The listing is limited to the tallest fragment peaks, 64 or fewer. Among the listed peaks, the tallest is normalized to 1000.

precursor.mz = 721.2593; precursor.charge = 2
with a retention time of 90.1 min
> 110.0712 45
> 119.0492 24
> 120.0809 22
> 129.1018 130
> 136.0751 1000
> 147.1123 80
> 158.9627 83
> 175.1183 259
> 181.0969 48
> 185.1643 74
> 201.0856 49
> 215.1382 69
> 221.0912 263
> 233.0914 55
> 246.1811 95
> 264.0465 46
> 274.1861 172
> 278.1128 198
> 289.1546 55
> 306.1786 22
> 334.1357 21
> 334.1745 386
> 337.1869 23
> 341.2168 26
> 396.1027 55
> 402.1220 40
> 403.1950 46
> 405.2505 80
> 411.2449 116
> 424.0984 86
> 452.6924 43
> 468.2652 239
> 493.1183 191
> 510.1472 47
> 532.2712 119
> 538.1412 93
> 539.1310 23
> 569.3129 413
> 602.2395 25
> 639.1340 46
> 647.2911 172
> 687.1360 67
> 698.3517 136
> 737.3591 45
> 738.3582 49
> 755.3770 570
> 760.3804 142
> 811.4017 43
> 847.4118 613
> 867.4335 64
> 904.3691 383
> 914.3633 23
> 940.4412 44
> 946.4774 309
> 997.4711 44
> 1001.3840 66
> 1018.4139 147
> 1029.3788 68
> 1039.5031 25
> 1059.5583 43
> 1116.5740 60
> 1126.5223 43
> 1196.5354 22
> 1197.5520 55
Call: [Gln->pyro-Glu]-QC[Methylthio]YNC[Methylthio]GETGHVR 99%
Modifications: cyclisation to pyroglutamate on the N-terminus, methylthio (MMTS) blocking on C2 and methylthio (MMTS) blocking on C5
Theoretical neutral mass: 1440.5043 Da
Precursor error: -0.2 ppm
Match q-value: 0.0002
Protein match: Zinc finger protein GIS2 (GIS2, P53849)
Protein's organism: Saccharomyces cerevisiae
Neutral mass: 1440.504 Da
Ions assigned:
Y immonium: 136.08
y7: 755.38
y5: 569.31
y8: 904.37
y1: 175.12
y4: 468.27
YN internal: 278.11
y2: 274.19
y9: 1018.41
y6: 698.35
y3: 411.24
b4: 538.14
b3: 424.10
b5: 687.14
y9-NH3: 1001.38
a3: 396.10
a4: 510.15
NC[Methylthio] internal: 264.05
H immonium: 110.07
y7-H2O: 737.36
y8++: 452.69

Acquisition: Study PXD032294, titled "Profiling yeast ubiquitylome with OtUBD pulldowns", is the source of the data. In terms of species, the sample is from Saccharomyces cerevisiae. Conditions of this sample: material: whole cell lysate, affinity pulldown eluate; medium: YPD; time: mid-exponential phase. Peptides were produced with trypsin as the protease. The mass spectrometer was Q Exactive.